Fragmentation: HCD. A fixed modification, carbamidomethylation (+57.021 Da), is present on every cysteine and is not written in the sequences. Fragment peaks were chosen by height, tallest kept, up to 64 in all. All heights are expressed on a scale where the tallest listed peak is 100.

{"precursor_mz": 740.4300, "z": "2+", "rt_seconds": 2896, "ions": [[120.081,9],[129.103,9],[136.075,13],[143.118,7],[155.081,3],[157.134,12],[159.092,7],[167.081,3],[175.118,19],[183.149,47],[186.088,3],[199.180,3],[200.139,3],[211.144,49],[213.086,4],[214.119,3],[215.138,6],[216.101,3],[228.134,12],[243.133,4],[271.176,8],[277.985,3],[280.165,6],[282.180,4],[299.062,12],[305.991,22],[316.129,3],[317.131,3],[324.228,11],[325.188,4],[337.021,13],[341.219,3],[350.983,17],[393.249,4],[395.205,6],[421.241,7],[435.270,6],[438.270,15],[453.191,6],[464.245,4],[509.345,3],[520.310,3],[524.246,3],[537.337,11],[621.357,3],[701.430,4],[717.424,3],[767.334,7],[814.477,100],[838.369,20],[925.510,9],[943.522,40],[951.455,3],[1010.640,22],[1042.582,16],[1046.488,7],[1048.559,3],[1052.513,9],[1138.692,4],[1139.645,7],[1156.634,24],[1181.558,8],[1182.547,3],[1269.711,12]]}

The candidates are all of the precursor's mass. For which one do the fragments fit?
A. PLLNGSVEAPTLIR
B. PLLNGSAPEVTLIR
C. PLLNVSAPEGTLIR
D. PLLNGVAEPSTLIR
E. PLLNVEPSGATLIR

E = PLLNVEPSGATLIR. Number of matched b and y ions: 7 for A, 7 for B, 9 for C, 7 for D and 11 for E.

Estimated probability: 99%
Annotation:
y8: 814.477
b2: 211.144
a2: 183.149
y9: 943.522
y11: 1156.634
y1: 175.118
y10: 1042.582
b4: 438.270
y12: 1269.711
LN internal: 228.134
b3: 324.228
b5: 537.337
y9-18: 925.510
y2-17: 271.176
b4-17: 421.241
TL internal: 215.138
LLN internal: 341.219
y7: 717.424
b5-17: 520.310
LN-28 internal: 200.139
NV internal: 214.119
a5: 509.345